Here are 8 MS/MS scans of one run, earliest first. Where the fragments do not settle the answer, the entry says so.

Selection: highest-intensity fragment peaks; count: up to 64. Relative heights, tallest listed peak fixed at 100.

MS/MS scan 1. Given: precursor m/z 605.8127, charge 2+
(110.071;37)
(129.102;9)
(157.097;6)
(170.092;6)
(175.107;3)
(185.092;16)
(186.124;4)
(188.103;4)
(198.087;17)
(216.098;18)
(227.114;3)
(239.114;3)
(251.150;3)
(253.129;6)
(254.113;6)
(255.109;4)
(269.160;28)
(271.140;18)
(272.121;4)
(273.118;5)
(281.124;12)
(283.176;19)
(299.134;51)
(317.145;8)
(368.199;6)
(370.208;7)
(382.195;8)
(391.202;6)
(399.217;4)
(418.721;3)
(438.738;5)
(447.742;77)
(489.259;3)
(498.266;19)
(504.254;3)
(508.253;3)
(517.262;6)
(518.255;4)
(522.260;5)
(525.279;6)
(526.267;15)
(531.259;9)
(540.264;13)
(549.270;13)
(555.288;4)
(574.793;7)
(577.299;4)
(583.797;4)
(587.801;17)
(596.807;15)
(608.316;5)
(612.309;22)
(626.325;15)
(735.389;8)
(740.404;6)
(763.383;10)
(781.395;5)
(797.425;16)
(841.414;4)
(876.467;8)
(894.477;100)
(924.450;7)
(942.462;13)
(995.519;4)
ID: GGTTPGKGGQTHL
Reliability: 0.99
Alternative assignments: none found
Error: +0.5 ppm
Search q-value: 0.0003
From protein: Succinate--CoA ligase [ADP/GDP-forming] subunit alpha, mitochondrial (SUCLG1, P53597)
Residues whose order the peaks leave open: G2-T3
Ion assignments:
immonium H: 110.07
int GK: 186.12
a3: 188.10
b3-H2O: 198.09
b3: 216.10
int TH: 239.11
y2-H2O: 251.15
y2: 269.16
int PGK: 283.18
b4-H2O: 299.13
b4: 317.15
y3: 370.21
y8(2+): 399.22
y9-H2O(2+): 438.74
y9(2+): 447.74
y10-H2O(2+): 489.26
y4: 498.27
int PGKGGQ: 525.28
b12-H2O(2+): 531.26
b12(2+): 540.26
y5: 555.29
y12(2+): 577.30
parent-H2O(2+): 596.81
y6: 612.31
y7: 740.40
y8: 797.43
b10: 841.41
y9-H2O: 876.47
y9: 894.48
b11-H2O: 924.45
b11: 942.46
y10: 995.52

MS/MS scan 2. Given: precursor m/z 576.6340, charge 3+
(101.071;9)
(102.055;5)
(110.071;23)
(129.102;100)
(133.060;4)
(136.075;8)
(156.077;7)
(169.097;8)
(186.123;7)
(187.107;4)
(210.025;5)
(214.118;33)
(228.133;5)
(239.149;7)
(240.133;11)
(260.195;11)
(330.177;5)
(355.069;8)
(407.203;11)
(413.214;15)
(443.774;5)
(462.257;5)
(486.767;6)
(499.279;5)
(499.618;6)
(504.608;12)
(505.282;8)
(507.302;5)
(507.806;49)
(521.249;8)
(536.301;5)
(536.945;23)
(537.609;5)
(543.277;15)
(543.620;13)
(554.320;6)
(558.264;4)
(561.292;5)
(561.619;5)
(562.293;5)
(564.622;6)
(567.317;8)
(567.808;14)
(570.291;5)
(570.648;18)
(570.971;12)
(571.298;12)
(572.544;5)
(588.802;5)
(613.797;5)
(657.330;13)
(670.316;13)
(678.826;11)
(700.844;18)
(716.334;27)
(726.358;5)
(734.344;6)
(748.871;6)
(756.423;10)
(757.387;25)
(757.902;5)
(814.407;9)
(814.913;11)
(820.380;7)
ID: VNLSHGSRSETGNQKL with an M+1 precursor
Reliability: 0.90
Alternative assignments: none found
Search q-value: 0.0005
From protein: 5'-3' exoribonuclease 1 (XRN1, Q8IZH2)
Residues whose order the peaks leave open: G6-N13, K15-L16
Ion assignments:
immonium Q: 101.07
immonium E: 102.06
immonium H: 110.07
a2: 186.12
b2: 214.12
y2: 260.20
y15(3+): 543.28
parent-H2O(3+): 570.29
y11(2+): 588.80
y12(2+): 657.33
b13(2+): 670.32
y13(2+): 700.84
b14(2+): 734.34
y14-NH3(2+): 748.87
y14(2+): 757.39
y15(2+): 814.41
y15(2+) isotope: 814.91

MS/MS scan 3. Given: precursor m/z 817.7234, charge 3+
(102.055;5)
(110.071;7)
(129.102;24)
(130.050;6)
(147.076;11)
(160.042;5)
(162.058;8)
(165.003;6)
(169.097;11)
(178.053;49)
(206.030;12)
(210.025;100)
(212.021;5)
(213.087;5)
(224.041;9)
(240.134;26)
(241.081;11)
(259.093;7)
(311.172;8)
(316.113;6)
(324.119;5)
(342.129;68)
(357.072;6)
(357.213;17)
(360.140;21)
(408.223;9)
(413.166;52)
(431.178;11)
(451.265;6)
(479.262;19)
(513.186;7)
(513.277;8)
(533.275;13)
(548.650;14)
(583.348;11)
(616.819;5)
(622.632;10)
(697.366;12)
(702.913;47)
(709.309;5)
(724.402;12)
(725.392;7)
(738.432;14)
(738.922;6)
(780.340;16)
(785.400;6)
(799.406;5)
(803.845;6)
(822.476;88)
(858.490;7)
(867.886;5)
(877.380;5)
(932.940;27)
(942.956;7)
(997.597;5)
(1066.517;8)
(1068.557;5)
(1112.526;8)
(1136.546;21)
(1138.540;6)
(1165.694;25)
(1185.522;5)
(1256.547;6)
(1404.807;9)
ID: KAQNAPSPGQSQADSSSLEQEKY with an M+1 precursor
Reliability: 0.60
Alternative assignments: none found
Ion assignments:
immonium E: 102.06
y2-NH3(2+): 147.08
b3-NH3: 311.17
b5: 513.28
b7: 697.37
y16(2+): 877.38
b11: 1066.52
y10: 1185.52
y11: 1256.55

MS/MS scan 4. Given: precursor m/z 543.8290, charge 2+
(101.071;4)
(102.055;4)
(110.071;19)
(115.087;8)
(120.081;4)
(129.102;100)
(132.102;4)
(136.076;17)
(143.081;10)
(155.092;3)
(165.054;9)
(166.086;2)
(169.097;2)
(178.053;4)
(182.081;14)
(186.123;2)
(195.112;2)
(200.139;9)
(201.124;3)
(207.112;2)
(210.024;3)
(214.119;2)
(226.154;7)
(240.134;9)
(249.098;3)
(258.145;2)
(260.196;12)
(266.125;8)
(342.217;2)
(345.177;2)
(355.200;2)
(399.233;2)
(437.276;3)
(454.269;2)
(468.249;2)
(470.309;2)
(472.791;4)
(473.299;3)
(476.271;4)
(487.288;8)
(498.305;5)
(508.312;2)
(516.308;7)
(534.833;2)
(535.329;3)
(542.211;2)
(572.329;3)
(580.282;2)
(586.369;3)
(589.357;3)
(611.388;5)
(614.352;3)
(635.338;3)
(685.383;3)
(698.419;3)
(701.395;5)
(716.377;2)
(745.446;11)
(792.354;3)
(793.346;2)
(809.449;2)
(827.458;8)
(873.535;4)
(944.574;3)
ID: AAAKGVLSEKL
Reliability: 0.99
Alternative assignments: none found
Error: -0.9 ppm
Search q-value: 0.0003
From protein: Receptor expression-enhancing protein 2 (REEP2, Q9BRK0)
Residues whose order the peaks leave open: none
Ion assignments:
immonium E: 102.06
a2: 115.09
y1: 132.10
b2: 143.08
a3: 186.12
b3: 214.12
y2: 260.20
b4: 342.22
int SEK: 345.18
b5: 399.23
y8(2+): 437.28
a6: 470.31
y9(2+): 472.79
y4: 476.27
b6: 498.31
y10(2+): 508.31
parent-H2O(2+): 534.83
y5-NH3: 572.33
y5: 589.36
b7: 611.39
b8: 698.42
y7: 745.45
b9-H2O: 809.45
b9: 827.46
y8: 873.54
y9: 944.57

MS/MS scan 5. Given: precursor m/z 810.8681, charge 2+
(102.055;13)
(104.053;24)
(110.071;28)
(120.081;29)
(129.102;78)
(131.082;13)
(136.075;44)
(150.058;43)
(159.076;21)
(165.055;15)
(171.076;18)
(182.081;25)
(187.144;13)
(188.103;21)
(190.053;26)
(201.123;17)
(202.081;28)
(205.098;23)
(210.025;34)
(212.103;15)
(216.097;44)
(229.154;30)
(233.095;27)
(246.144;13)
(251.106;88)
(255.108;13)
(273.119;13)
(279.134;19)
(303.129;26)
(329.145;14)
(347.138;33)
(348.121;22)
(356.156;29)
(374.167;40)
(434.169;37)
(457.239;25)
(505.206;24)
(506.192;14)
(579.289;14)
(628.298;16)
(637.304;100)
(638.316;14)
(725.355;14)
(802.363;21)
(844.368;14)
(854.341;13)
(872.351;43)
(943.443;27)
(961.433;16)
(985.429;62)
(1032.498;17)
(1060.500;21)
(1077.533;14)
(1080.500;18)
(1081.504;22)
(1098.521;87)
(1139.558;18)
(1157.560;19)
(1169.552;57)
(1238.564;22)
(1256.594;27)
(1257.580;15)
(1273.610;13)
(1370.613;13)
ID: ASNTMETHILASNTM
Reliability: 0.99
Alternative assignments: none found
Error: -4.1 ppm
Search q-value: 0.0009
From protein: Protein SON (SON, P18583)
Residues whose order the peaks leave open: A1-S2, E6-H8
Ion assignments:
immonium E: 102.06
immonium M: 104.05
immonium H: 110.07
a2: 131.08
y1: 150.06
b2: 159.08
int NT-CO: 188.10
int SN: 202.08
int NT: 216.10
y2-H2O: 233.10
y2: 251.11
b3-H2O: 255.11
b3: 273.12
int SNT: 303.13
y3-H2O: 347.14
y3-NH3: 348.12
b4-H2O: 356.16
b4: 374.17
y4-H2O: 434.17
b5: 505.21
y5-NH3: 506.19
parent-NH3(2+): 802.36
b8-H2O: 854.34
b8: 872.35
b9: 985.43
b10-H2O: 1080.50
b10-NH3: 1081.50
b10: 1098.52
b11: 1169.55
b12-H2O: 1238.56
b12: 1256.59
b13: 1370.61

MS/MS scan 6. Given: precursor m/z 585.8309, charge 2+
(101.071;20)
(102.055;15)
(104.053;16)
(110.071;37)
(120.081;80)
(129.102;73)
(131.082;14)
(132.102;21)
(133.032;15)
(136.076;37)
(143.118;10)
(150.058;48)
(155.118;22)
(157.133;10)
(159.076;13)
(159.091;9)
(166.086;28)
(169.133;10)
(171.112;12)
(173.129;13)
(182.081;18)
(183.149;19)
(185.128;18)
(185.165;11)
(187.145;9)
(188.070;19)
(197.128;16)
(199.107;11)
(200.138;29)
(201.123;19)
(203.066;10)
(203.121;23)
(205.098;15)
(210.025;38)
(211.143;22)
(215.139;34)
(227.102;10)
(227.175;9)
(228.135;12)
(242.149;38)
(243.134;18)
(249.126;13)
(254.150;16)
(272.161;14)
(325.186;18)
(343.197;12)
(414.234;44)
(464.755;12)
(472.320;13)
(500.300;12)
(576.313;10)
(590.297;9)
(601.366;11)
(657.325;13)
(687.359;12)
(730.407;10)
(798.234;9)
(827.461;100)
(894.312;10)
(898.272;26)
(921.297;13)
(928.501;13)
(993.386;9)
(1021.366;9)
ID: AGLTPEELRAL with an M+1 precursor
Reliability: 0.99
Alternative assignments: none found
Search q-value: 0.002
From protein: E3 ubiquitin-protein ligase synoviolin (SYVN1, Q86TM6)
Residues whose order the peaks leave open: A1-L3, L8-A10
Ion assignments:
a2: 101.07
immonium E: 102.06
y1: 132.10
y2-H2O: 185.13
b3: 242.15
int GLT-H2O: 254.15
int GLT: 272.16
b4-H2O: 325.19
b4: 343.20
y7(2+): 414.23
y8(2+): 464.76
y4: 472.32
y5: 601.37
y6: 730.41
y7: 827.46
y8: 928.50

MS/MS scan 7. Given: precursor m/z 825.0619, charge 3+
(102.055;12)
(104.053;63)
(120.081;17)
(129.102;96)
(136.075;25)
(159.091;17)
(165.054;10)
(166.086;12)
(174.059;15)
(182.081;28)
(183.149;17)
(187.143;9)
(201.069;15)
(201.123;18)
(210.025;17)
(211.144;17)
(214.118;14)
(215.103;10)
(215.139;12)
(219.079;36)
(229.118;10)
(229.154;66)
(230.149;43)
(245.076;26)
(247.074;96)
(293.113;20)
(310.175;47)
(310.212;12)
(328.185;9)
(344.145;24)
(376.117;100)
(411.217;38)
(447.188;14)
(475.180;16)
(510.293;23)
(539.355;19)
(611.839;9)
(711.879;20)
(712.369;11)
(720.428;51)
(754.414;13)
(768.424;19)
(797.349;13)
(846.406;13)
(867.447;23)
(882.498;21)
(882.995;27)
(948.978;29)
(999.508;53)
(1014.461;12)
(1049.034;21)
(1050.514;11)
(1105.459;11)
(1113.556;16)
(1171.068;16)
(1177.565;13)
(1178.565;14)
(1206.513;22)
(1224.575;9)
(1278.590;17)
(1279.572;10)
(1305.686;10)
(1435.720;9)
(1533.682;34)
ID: MDEVTYGELEKEEAQPIVTKY with an M+1 precursor
Reliability: 0.90
Alternative assignments: none found
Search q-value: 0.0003
From protein: Heterogeneous nuclear ribonucleoprotein U-like protein 2 (HNRNPUL2, Q1KMD3)
Residues whose order the peaks leave open: G7-E10, K11-Q15, P16-I17
Ion assignments:
immonium E: 102.06
immonium M: 104.05
immonium Y: 136.08
y1: 182.08
int PI-CO: 183.15
int VT: 201.12
int PI: 211.14
a2: 219.08
int EV: 229.12
int TK: 230.15
int DE: 245.08
b2: 247.07
y2: 310.18
int PIV: 310.21
int DEV: 344.15
b3: 376.12
y3: 411.22
a4: 447.19
b4: 475.18
y4: 510.29
int PIVTK: 539.36
y6: 720.43
y15(2+): 867.45
y16(2+): 948.98
y17(2+): 999.51
y18(2+): 1049.03
y19(2+): 1113.56
y20(2+): 1171.07
y11: 1305.69

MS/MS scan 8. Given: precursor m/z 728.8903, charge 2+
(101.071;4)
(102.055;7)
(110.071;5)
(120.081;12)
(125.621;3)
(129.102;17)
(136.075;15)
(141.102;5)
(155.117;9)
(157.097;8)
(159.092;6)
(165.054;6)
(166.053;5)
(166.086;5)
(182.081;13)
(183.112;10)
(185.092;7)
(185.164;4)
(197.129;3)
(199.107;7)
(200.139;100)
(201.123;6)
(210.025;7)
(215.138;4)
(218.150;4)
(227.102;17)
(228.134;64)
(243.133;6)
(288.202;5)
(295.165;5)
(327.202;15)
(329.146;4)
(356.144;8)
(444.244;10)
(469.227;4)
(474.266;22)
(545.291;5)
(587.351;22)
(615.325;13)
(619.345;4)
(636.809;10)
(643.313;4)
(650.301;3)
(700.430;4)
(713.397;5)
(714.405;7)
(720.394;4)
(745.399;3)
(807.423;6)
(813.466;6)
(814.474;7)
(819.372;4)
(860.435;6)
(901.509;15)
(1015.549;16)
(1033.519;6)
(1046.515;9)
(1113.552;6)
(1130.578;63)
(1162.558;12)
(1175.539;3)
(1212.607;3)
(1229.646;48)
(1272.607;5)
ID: NIVN[Deamidated]NSNILGERL
Reliability: 0.98
Alternative assignments: none found
Error: -1.4 ppm
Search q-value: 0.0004
From protein: Medium-chain acyl-CoA ligase ACSF2, mitochondrial (ACSF2, Q96CM8)
Residues whose order the peaks leave open: N1-I2, G10-E11, R12-L13
Ion assignments:
immonium E: 102.06
a2: 200.14
b2: 228.13
y2: 288.20
b3: 327.20
int VN[Deamidated]N: 329.15
y4: 474.27
y5: 587.35
y11(2+): 615.33
y6: 700.43
y7: 814.47
y8: 901.51
y9: 1015.55
y10-NH3: 1113.55
y10: 1130.58
y11: 1229.65

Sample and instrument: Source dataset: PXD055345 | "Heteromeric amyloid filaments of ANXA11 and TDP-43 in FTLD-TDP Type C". The sample derives from Homo sapiens. Experimental condition: material: prefrontal cortex, sarkosyl-insoluble filament extract; clinical group: FTLD-TDP type C; extract: sarkosyl-insoluble, chymotrypsin digest; fraction: 2. Peptides were produced with chymotrypsin as the protease. The peptide ions were fragmented by HCD; the mass spectrometer was Q Exactive Plus.